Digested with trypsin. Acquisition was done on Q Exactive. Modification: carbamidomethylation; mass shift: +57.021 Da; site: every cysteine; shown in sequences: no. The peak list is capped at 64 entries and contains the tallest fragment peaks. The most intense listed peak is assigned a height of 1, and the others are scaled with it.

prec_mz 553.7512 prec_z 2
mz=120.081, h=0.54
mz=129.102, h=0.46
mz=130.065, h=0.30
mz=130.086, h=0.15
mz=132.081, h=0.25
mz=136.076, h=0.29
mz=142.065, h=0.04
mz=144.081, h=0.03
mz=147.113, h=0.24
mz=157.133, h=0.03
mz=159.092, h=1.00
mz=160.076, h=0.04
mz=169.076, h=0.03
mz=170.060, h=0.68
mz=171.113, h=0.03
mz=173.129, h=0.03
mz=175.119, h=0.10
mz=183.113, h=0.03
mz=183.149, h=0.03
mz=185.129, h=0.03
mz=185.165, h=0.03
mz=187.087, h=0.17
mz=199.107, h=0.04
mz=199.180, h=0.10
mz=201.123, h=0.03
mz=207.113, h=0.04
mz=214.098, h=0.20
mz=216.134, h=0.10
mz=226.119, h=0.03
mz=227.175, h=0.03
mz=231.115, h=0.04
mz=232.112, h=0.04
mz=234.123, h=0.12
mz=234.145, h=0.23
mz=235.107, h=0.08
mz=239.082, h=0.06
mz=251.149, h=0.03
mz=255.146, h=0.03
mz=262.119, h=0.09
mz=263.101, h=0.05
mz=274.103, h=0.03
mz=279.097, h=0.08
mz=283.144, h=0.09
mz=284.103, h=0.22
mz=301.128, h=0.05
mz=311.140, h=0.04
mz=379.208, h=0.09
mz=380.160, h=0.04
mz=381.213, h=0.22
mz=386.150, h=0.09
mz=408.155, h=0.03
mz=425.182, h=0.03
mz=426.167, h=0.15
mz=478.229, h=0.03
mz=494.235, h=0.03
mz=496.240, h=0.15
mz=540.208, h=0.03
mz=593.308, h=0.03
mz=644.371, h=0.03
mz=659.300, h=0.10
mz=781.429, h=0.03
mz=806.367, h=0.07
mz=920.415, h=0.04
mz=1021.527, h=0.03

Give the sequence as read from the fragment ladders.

With a charge of 2+, the precursor at m/z 553.7512 amounts to 1105.488 Da as a neutral molecule.

y-ion series, C-terminus onward, starting at 19.018 (water plus a proton):
y1 147.113: +128.095 = K
y2 234.145: +87.032 = S
y3 381.213: +147.068 = F
y4 496.240: +115.027 = D
y5 659.300: +163.060 = Y
y6 806.367: +147.067 = F
y7 920.415: +114.048 = N
From the last y ion up to MH+: 186.08 = W

Match = WNFYDFSK, mass (calc.) = 1105.487 Da.

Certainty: 99%
Interpreted peaks: 159.092 -> immonium W | 120.081 -> immonium F | 129.102 -> y1-18 | 136.076 -> immonium Y | 147.113 -> y1 | 234.145 -> y2 | 381.213 -> y3 | 284.103 -> b2-17 | 426.167 -> internal FYD | 496.240 -> y4 | 130.086 -> y1-17 | 234.123 -> internal NF-28 | 659.300 -> y5 | 216.134 -> y2-18 | 262.119 -> internal NF | 283.144 -> internal FY-28 | 279.097 -> internal YD | 235.107 -> internal FS | 806.367 -> y6 | 301.128 -> b2 | 263.101 -> internal DF | 920.415 -> y7 | 311.140 -> internal FY | 207.113 -> internal FS-28 | 478.229 -> y4-18 | 425.182 -> internal NFY | 540.208 -> internal NFYD
Likely co-fragmented peptide: ILPSKVDTVIVDFGR, 3+, precursor 553.65. Ions: 175.119 -> y1 | 227.175 -> b2 | 379.208 -> y3 | 494.235 -> y4 | 593.308 -> y5 | 1021.527 -> y9